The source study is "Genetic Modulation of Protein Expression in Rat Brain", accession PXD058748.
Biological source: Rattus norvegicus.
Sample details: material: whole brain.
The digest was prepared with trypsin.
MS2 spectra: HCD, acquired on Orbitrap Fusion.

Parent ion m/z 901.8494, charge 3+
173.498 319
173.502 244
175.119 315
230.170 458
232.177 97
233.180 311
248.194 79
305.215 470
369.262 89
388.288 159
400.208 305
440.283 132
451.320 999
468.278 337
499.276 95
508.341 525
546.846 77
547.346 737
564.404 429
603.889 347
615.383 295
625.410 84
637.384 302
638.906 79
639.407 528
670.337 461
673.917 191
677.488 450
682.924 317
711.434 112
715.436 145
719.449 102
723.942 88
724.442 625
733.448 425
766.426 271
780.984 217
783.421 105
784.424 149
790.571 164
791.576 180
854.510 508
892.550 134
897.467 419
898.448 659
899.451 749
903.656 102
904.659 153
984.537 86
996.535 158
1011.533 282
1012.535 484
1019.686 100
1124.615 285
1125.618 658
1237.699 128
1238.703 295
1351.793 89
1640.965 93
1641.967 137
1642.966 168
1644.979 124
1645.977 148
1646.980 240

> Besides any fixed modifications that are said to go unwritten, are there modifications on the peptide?
Yes. Modification entry: a TMTpro tag on the N-terminus, a TMTpro tag on K1 and a TMTpro tag on K16.

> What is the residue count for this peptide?
It has 16 residues.

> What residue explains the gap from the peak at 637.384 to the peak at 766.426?
The spacing of 129.042 matches glutamate (E), whose residue mass is 129.043.

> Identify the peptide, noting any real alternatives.
[TMTpro]-K[TMTpro]LQDLASTIEVMEEGK[TMTpro]
Assignment confidence: almost certain, 99%

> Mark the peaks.
  305.215 intact tag
  369.262 b1++
  451.320 y1
  508.341 y2
  547.346 b4++
  603.889 b5++
  637.384 y3
  639.407 b6++
  673.917 b7-H2O++
  682.924 b7++
  724.442 b8-H2O++
  733.448 b8++
  766.426 y4
  780.984 b9-H2O++
  854.510 b10++
  897.467 y5
  996.535 y6
Likely interfering peptide: [TMTpro]-YSDIDIILLK[TMTpro]/2 at m/z 901.05, with y2 564.404, b3 670.337, y3 677.488, b4 783.421, y4 790.571, b5 898.448, y5 903.656, b6 1011.533, b7 1124.615, b8 1237.699